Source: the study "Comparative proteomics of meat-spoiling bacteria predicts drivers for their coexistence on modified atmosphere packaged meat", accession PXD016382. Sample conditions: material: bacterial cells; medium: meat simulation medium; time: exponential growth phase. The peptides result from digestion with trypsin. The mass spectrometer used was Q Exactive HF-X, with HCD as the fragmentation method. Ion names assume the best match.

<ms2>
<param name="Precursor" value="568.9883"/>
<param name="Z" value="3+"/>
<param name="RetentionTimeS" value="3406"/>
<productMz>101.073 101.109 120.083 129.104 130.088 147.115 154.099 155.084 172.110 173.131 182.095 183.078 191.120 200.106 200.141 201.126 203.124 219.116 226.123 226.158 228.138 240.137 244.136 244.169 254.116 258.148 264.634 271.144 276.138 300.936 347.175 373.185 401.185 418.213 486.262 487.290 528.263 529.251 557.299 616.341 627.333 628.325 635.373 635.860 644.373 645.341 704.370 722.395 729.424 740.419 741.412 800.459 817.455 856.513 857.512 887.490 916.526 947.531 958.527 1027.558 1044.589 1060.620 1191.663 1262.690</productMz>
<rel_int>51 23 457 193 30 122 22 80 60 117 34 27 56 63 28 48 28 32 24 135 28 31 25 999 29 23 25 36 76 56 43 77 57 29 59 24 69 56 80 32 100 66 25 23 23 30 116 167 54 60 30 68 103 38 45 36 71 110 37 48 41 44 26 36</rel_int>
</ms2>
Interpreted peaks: 147.115 = y1 +K, 244.169 = y2 +P, 487.290 = y4 +KD, 616.341 = y5 +E, 729.424 = y6 +L, 800.459 = y7 +A, 947.531 = y8 +F, 1060.620 = y9 +L, 644.373 = y11 2+ +QV, 200.106 = b2 +QA, 271.144 = b3 +A, 418.213 = b4 +F, 645.341 = b6 +QV, 129.104 = y1-H2O, 130.088 = y1-NH3, 226.158 = y2-H2O, 635.373 = y11-H2O 2+, 635.860 = y11-NH3 2+, 182.095 = b2-H2O, 183.078 = b2-NH3, 254.116 = b3-NH3, 401.185 = b4-NH3, 528.263 = b5-H2O, 529.251 = b5-NH3, 627.333 = b6-H2O, 628.325 = b6-NH3, 740.419 = b7-H2O, 741.412 = b7-NH3, 887.490 = b8-H2O, 958.527 = b9-H2O, 722.395 = b13-H2O 2+, 101.073 = a1, 172.110 = a2, 191.120 = internal-AF-CO, 200.141 = internal-QV-CO, 219.116 = internal-AF, 228.138 = internal-QV, 240.137 = internal-EK-H2O, 258.148 = internal-EK, 276.138 = internal-FQ, 347.175 = internal-AFQ, 486.262 = internal-LEKD, 101.109 = Imm-K, 120.083 = Imm-F
Top candidate: QAAFQVLFALEKDPK (very strong)
Chemical formula: C80H125N19O22
Monoisotopic mass: 1703.9247 Da
Precursor error: +10.8 ppm
Share of listed intensity explained: 77%
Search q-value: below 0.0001
Order not fixed by the main ion series: Q1-A2, Q5-V6, K12-D13